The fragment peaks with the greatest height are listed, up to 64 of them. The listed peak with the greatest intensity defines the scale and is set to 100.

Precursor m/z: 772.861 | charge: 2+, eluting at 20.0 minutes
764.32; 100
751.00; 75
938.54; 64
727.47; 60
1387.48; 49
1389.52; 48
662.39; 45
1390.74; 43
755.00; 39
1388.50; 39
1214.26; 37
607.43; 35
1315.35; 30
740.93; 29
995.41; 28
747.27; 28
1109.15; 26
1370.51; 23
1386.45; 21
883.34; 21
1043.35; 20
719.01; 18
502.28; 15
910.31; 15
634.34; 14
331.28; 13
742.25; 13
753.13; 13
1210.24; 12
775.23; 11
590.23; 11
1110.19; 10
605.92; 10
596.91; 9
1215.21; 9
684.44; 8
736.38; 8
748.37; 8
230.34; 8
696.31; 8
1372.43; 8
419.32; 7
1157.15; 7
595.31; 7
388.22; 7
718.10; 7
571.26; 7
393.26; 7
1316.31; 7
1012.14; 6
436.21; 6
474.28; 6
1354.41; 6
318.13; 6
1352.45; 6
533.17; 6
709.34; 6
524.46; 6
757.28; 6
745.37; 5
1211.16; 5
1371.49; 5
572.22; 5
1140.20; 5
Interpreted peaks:
318.13,y_2-NH3
331.28,b_1
388.22,b_2
436.21,y_3
474.28,a_3
502.28,b_3
533.17,y_4-NH3
590.23,y_5-NH3
607.43,y_5
634.34,a_4
662.39,b_4
747.27,a_5
753.13,y_6-NH3
757.28,b_5-H2O
775.23,b_5
883.34,y_7
910.31,a_6
938.54,b_6
995.41,b_7
1043.35,y_8
1214.26,y_10
1215.21,y_10 iso1
1352.45,b_10-H2O
1370.51,b_10
1371.49,b_10 iso1
Call: [TMT6plex]-TGNC[Carbamidomethyl]LYGNTC[Carbamidomethyl]R (almost certain)
Modifications: a TMT 6/10/11-plex tag on the N-terminus, carbamidomethylation on C4 and carbamidomethylation on C10
Elemental formula: C59[13C]4H102N19[15N]O21S2
Calculated mass: 1543.7074 Da
Matched intensity: 37%
Bond coverage: 9 of 10
Taxon: Homo sapiens

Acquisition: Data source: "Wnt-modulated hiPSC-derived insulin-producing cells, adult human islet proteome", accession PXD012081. In terms of species, the sample is from Homo sapiens. Sample conditions: run type: fraction series; material: hiPSC-derived pancreatic endocrine cells and adult pancreatic islets (mixed in TMT pool); extract: basic pH reversed-phase peptide fraction. The enzyme used for digestion was trypsin. How were the spectra acquired? On Orbitrap Fusion, using CID. Fragments were measured at unit resolution, so match them within 0.5 m/z.